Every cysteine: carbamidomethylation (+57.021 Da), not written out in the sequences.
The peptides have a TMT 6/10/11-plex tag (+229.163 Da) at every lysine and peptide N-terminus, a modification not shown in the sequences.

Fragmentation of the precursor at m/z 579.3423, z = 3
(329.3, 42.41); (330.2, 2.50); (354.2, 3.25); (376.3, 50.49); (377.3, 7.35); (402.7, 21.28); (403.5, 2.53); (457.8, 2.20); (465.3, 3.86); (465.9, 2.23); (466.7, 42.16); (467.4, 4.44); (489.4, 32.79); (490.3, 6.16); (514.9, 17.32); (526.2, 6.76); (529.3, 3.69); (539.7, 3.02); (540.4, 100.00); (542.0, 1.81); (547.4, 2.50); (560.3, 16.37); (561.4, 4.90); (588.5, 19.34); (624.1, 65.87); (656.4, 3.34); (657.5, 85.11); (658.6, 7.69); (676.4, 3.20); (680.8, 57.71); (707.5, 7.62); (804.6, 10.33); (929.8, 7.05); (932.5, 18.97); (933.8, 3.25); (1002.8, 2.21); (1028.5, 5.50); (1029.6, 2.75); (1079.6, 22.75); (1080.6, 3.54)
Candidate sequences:
#1 VAEFQQFPALK	very high, 99%
Formula: C77[13C]8H132N16[15N]2O20 | Error: -1.4 ppm | Intensity explained: 88% | Measured neutral mass: 1735.005 Da | Stretches of unproven order: V1-E3, Q5-F7
Peak annotations: b1 or y4++ = 329.3 | y1 = 376.3 | y1 isotope = 377.3 | y5++ or b5++ = 402.7 | b6++ or y6++ = 466.7 | y2 = 489.4 | y2 isotope = 490.3 | b3 = 529.3 | b7++ = 540.4 | y3 = 560.3 | y3 isotope = 561.4 | b8++ = 588.5 | b9++ = 624.1 | y4 = 657.5 | y4 isotope = 658.6 | b4 = 676.4 | b10++ = 680.8 | y5 or b5 = 804.6 | b6 or y6 = 932.5 | b7 = 1079.6 | b7 isotope = 1080.6

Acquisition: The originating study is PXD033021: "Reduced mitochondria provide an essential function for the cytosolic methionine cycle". The sample was obtained from Paratrimastix pyriformis. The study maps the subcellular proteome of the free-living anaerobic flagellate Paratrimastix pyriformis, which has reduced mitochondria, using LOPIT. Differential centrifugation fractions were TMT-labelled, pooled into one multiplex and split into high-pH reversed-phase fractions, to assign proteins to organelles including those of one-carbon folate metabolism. The peptides result from digestion with trypsin. The measurements used Orbitrap Fusion as the mass spectrometer and CID for fragmentation. MS2 resolution: low (0.5 m/z tolerance).